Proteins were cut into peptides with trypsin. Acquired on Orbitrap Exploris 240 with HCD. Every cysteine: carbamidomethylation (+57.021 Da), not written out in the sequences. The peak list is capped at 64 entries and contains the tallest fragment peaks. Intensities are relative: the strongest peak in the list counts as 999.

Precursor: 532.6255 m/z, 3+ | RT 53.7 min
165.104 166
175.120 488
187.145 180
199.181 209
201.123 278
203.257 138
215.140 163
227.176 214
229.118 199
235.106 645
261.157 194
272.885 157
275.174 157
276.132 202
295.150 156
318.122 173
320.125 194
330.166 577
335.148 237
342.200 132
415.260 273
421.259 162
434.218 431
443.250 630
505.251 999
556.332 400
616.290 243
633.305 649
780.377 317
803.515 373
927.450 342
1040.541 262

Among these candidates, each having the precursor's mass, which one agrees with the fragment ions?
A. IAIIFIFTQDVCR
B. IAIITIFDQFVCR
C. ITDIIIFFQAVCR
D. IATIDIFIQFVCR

Answer: C

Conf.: firm
Marked peaks:
y(1): 175.120
a(2): 187.145
int. II-CO: 199.181
int. DI-CO: 201.123
b(2): 215.140
int. II: 227.176
int. DI: 229.118
int. FQ: 276.132
y(2)-NH3: 318.122
b(3): 330.166
y(2): 335.148
int. DII: 342.200
y(3): 434.218
b(4): 443.250
y(4): 505.251
b(5): 556.332
y(5)-NH3: 616.290
y(5): 633.305
y(6): 780.377
y(7): 927.450
y(8): 1040.541